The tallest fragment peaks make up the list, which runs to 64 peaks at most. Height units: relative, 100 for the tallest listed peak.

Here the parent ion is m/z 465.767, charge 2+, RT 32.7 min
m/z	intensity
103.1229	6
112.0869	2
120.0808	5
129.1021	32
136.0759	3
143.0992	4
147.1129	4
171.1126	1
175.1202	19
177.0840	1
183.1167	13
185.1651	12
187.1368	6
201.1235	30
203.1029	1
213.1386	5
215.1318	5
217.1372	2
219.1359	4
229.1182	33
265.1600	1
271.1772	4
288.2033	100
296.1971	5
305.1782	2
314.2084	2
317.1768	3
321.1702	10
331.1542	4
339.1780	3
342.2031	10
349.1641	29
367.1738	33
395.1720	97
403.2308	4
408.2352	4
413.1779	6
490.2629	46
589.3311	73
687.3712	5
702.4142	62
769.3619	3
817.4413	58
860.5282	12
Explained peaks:
R-NH3 immonium	112.0869
y1	175.1202
a2	201.1235
b2	229.1182
y2-NH3	271.1772
y2	288.2033
a3	314.2084
b3	342.2031
y3	403.2308
y4	490.2629
y5	589.3311
y6	702.4142
y7	817.4413
Sequence: LDIVSDIR
ID confidence: 99%
Calculated monoisotopic mass: 929.5182 Da
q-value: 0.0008
Precursor neutral mass: 929.519 Da
Order not fixed by the main ion series: none

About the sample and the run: Digestion protease: trypsin.